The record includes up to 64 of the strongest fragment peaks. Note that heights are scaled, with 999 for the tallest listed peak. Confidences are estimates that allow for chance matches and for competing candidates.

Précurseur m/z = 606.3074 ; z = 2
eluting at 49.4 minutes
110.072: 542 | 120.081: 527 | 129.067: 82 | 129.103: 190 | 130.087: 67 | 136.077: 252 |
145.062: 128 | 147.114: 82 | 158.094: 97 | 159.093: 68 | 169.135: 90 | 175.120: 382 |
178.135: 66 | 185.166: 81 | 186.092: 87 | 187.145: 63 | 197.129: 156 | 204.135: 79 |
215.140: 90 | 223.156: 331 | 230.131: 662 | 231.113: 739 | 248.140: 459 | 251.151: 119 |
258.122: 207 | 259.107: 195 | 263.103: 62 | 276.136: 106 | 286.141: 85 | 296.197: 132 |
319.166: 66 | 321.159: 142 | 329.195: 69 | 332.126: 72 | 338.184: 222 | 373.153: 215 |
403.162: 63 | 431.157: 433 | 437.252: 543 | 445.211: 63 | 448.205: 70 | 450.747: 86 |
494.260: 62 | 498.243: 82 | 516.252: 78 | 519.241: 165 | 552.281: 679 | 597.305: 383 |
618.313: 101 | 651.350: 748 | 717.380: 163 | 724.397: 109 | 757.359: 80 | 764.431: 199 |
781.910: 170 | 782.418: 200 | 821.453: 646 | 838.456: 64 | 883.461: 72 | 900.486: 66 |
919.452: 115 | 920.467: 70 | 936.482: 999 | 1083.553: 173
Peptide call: QFDGLVDVYR (98%)
Elemental formula: C55H82N14O17; Error: +1.7 ppm; Bond coverage: 9 of 9; Stretches of unproven order: none
Ion assignments: y8 936.482, y5 651.350, y4 552.281, y7 821.453, y3 437.252, imm(F) 120.081, a2 248.140, b4-NH3 431.157, parent-H2O^2+ 597.305, y1 175.120, imm(Y) 136.077, y2 338.184, b3-H2O 373.153, b2-H2O 258.122, y6 764.431, b2-NH3 259.107, y9 1083.553, y2-NH3 321.159, y8-NH3 919.452, b2 276.136, y1-NH3 158.094, int DGL 286.141, b7-H2O 757.359, int FD 263.103

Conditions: The digest was prepared with trypsin. How were the ions fragmented? By HCD.